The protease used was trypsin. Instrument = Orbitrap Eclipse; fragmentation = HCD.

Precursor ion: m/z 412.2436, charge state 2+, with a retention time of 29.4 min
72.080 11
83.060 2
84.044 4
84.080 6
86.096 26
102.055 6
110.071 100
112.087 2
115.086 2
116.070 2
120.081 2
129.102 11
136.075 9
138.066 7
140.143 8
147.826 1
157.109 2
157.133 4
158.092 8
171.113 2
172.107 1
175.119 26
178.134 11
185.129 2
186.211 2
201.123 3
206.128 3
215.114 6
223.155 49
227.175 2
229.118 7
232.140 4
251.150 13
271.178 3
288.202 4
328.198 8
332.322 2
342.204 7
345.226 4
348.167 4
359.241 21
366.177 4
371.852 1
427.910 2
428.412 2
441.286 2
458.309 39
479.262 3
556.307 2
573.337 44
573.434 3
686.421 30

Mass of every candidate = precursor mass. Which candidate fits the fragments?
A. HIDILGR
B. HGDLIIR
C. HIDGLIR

(A)

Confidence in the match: fairly high, 95%
Could also be: HLDLIGR, very low, 5%
Assignments for the leading candidate: 86.096 = Imm-L/I | 110.071 = Imm-H | 112.087 = Imm-R-NH3 | 157.109 = y1-H2O | 158.092 = y1-NH3 | 171.113 = int LG | 175.119 = y1 | 201.123 = int ID-CO | 215.114 = y2-NH3 | 223.155 = a2 | 227.175 = int IL | 229.118 = int ID | 232.140 = y2 | 251.150 = b2 | 328.198 = y3-NH3 | 342.204 = int IDI | 345.226 = y3 | 348.167 = b3-H2O | 366.177 = b3 | 441.286 = y4-NH3 | 458.309 = y4 | 479.262 = b4 | 556.307 = y5-NH3 | 573.337 = y5 | 686.421 = y6